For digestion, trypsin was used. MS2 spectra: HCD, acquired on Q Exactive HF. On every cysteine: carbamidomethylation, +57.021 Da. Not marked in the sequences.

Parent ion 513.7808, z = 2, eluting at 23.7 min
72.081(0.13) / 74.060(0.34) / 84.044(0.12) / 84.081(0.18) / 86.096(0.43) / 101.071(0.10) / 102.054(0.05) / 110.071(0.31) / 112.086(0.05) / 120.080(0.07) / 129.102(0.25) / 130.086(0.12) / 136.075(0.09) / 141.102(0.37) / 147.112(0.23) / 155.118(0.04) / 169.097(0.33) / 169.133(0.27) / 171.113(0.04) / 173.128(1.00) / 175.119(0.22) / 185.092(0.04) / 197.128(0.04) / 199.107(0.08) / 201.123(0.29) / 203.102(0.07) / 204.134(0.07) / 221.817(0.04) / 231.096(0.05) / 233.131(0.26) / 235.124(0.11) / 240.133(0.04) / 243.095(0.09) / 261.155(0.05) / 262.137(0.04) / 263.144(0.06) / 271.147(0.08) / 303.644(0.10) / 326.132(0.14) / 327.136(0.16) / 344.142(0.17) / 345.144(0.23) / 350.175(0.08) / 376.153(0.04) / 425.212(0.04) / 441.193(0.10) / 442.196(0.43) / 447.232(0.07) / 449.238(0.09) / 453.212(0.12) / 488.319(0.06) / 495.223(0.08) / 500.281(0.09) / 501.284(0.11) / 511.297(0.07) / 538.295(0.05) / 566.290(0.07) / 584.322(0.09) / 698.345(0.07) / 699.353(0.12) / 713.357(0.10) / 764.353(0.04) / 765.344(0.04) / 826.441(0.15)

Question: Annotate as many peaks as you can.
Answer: [(147.11, "y_1 +K"), (261.16, "y_2 +N"), (511.30, "y_4 +HI"), (713.36, "y_6 +SD"), (826.44, "y_7 +I"), (201.12, "b_2 +TV"), (129.10, "y_1-H2O"), (130.09, "y_1-NH3"), (74.06, "a_1"), (173.13, "a_2"), (72.08, "Imm-V"), (84.08, "Imm-K-NH3"), (86.10, "Imm-L/I"), (110.07, "Imm-H")]

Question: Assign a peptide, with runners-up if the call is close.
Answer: TVISDHINK, very strong, 99%

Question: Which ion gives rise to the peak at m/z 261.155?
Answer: m/z 261.155 = y_2; the last 2 residues (NK), charge 1+.